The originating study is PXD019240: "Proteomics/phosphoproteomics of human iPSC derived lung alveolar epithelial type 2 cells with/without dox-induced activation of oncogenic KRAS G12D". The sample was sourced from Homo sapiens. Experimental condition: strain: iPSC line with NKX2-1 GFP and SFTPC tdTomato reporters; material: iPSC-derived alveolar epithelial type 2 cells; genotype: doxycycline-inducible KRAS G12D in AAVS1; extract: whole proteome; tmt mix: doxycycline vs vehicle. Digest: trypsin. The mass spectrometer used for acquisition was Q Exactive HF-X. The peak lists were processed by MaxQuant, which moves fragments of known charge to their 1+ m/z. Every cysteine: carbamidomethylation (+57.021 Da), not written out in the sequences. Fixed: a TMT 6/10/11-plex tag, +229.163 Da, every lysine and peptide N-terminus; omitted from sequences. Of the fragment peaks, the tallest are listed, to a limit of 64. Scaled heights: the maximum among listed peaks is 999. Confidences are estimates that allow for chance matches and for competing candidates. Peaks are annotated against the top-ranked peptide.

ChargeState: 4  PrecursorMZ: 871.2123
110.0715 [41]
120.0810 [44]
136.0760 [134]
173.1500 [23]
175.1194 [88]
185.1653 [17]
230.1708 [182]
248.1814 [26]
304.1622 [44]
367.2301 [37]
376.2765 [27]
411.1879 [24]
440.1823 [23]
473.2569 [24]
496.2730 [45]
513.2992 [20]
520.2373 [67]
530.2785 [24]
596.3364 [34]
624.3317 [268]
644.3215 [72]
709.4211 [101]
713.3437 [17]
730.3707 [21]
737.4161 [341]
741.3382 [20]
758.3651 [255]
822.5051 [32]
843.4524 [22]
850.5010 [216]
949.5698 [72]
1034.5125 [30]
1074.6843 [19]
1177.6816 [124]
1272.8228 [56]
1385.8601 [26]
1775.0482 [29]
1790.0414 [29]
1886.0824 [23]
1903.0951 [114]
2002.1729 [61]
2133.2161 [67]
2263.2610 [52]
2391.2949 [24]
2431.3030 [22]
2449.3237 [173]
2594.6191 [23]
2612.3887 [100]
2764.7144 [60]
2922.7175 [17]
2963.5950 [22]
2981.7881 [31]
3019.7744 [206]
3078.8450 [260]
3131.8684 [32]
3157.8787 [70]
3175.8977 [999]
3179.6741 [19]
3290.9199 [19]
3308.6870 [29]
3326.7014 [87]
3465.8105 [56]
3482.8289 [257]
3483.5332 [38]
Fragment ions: 175.1194 y1 | 304.1622 y2 | 520.2373 y4 | 1775.0482 y11 | 1903.0951 y12 | 2002.1729 y13 | 2133.2161 y14 | 2391.2949 y16 | 473.2569 b3 | 530.2785 b4 | 644.3215 b5 | 758.3651 b6 | 1034.5125 b8 | 1886.0824 y12-NH3 | 2431.3030 y17-NH3 | 741.3382 b6-NH3 | 730.3707 a6 | 136.0760 immonium Y | 230.1708 intact tag
Sequence: EGGGNNLYGEEMVQALKQLKDSEER, 0.99
Modifications: only the fixed ones | Elemental formula: C140[13C]12H248N37[15N]3O50S | Cleavages seen: 13 of 24 | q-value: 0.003 | Taxon: Homo sapiens